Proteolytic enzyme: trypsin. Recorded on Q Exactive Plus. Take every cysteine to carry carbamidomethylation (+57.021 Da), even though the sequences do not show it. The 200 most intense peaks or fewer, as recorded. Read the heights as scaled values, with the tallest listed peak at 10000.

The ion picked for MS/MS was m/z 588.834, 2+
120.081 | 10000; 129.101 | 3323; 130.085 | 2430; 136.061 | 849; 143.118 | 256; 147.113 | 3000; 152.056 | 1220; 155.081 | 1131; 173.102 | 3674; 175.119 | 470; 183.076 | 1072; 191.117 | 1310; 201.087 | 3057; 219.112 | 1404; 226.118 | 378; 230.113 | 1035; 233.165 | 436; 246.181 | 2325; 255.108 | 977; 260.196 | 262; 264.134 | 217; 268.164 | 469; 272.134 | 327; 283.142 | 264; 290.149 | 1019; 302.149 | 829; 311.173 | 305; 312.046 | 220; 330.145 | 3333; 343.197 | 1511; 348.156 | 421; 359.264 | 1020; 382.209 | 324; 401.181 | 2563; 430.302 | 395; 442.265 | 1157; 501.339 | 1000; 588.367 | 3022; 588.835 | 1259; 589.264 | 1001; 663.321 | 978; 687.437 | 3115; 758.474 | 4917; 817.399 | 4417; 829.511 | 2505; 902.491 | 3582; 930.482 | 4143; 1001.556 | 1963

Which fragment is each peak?
y1 = 147.113, y2 = 246.181, y3 = 359.264, y4 = 430.302, y5 = 501.339, y7 = 687.437, y8 = 758.474, y9 = 829.511, b2 = 201.087, b3 = 348.156, y1-H2O = 129.101, y1-NH3 = 130.085, b2-H2O = 183.076, b3-H2O = 330.145, b4-H2O = 401.181, p^2 = 588.835, AF-CO internal = 191.117, AF internal = 219.112, SAA internal = 230.113, AFA internal = 290.149, SAAI internal = 343.197, Imm-F = 120.081

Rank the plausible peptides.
{"EAFAAVSAAIVK": "99%"}

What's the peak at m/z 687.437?
The ion y7 accounts for m/z 687.437: the last 7 residues (VSAAIVK), charge 1+.

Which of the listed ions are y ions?
y1, y2, y3, y4, y5, y7, y8 and y9.

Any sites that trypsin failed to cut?
There are none.